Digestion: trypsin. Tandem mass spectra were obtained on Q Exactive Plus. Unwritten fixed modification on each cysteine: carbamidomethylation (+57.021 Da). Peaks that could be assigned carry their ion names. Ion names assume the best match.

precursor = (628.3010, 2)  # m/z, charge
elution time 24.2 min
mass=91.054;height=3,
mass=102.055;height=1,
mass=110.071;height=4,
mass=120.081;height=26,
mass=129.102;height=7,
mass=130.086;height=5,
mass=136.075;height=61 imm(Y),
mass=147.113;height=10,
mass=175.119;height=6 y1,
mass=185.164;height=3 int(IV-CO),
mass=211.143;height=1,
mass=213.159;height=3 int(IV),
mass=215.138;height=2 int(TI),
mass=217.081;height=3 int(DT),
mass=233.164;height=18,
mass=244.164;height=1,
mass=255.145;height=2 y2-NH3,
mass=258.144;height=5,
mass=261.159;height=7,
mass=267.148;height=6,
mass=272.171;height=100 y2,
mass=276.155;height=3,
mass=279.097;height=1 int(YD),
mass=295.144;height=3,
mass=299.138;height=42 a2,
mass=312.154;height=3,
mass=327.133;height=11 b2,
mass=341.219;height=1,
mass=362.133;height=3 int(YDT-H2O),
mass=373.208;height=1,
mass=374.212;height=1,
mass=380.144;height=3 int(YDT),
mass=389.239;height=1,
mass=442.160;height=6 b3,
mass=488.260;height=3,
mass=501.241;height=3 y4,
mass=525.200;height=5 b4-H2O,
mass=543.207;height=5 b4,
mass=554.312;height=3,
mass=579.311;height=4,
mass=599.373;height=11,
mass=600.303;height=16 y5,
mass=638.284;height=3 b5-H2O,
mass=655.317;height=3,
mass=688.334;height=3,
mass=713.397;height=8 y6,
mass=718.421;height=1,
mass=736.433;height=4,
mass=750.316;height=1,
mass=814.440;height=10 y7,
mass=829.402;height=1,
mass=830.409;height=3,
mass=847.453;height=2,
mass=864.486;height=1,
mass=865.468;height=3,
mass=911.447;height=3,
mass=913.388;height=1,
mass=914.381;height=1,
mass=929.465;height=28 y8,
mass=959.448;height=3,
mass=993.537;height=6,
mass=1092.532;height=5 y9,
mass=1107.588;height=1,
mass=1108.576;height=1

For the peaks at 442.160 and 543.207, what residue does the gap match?
Between the peaks lies a gap of 101.047, matching threonine (T), for which the residue mass is 101.048.

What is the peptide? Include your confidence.
YYDTIVNDPR
Reliability: high, 99%

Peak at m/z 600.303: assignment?
The ion y5 gives the peak at m/z 600.303; it corresponds to the last 5 residues (VNDPR), charge 1+.

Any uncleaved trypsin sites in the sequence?
There are none.